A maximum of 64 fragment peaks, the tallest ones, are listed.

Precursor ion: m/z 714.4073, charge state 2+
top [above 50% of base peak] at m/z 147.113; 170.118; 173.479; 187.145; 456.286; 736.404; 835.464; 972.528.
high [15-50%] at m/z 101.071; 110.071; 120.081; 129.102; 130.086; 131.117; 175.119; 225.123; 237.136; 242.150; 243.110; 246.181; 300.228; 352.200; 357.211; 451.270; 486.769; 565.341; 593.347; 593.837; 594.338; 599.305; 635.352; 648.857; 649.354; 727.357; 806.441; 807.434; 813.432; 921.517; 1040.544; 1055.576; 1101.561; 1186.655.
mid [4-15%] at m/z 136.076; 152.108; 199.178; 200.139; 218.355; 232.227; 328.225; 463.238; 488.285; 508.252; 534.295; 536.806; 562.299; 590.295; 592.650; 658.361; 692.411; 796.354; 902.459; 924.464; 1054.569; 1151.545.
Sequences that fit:
1. IQK(+86.04)HVTFNQVK | 90%
Modified residues: hydroxyisobutyrylation on K3 | Chemical formula: C65H106N18O18 | Precursor mass error: +4.8 ppm | Matched intensity: 56% | Bond coverage: 9 of 10 | Source protein: Tryptophan--tRNA ligase, cytoplasmic (Wars1, P32921) | Residues: 258-268 | Residues whose order the peaks leave open: I1-Q2
Peak labels: 101.071 = imm Q | 110.071 = imm H | 120.081 = imm F | 129.102 = y1-H2O | 130.086 = y1-NH3 | 147.113 = y1 | 225.123 = b2-NH3 | 237.136 = int. HV | 242.150 = b2 | 243.110 = int. NQ | 246.181 = y2 | 352.200 = int. K(+86.04)H | 357.211 = y3-NH3 | 451.270 = int. K(+86.04)HV | 456.286 = b3 | 486.769 = y8^2+ | 488.285 = y4 | 593.347 = b4 | 593.837 = y9^2+ | 594.338 = y9^2+ 13C | 635.352 = y5 | 648.857 = y10-H2O^2+ | 649.354 = y10-NH3^2+ | 692.411 = b5 | 736.404 = y6 | 835.464 = y7 | 972.528 = y8 | 1054.569 = b8 | 1055.576 = b8 13C | 1186.655 = y9

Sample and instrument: Source species: Mus musculus. The study examines how lactate accumulating during the ischemia stage of ischemic stroke affects brain injury through protein lysine lactylation. Label-free proteome and lactylproteome profiling compared mouse ischemic cortex from sham mice, mice after 6 h ischemia, and mice after 1.5 h ischemia plus 24 h reperfusion, with three replicates per group. Protease for the digest: trypsin. Mass spectrometer: Q Exactive Plus. Fragmentation method: HCD.